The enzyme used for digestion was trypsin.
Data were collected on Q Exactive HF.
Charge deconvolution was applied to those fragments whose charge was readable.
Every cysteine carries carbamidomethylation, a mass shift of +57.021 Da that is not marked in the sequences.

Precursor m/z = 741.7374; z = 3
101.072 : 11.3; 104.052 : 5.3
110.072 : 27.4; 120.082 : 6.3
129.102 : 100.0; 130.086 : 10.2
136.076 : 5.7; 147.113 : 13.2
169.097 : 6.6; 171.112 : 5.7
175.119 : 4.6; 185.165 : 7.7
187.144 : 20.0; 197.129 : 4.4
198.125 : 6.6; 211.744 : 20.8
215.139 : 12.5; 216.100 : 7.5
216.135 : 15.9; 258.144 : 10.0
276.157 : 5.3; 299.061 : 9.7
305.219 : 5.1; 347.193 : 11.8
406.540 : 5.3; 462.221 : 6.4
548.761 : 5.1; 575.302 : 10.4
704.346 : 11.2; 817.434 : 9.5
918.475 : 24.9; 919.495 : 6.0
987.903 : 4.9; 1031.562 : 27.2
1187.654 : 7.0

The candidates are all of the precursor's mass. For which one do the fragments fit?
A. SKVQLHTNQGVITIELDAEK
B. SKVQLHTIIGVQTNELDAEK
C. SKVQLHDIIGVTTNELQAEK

A, that is, SKVQLHTNQGVITIELDAEK. Match counts for b and y ions: 11 for A, 7 for B and 4 for C.

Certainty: near certain
Annotated peaks: 129.102 -> y1-18 | 110.072 -> immonium H | 1031.562 -> y9 | 918.475 -> y8 | 187.144 -> int(IT-28) | 216.135 -> b2 | 147.113 -> y1 | 215.139 -> int(IT) | 347.193 -> y3 | 101.072 -> immonium Q | 704.346 -> y6 | 575.302 -> y5 | 130.086 -> y1-17 | 258.144 -> y2-18 | 817.434 -> y7 | 216.100 -> int(TN) | 1187.654 -> y11 | 198.125 -> b2-18 | 462.221 -> y4 | 276.157 -> y2 | 197.129 -> int(IT-18)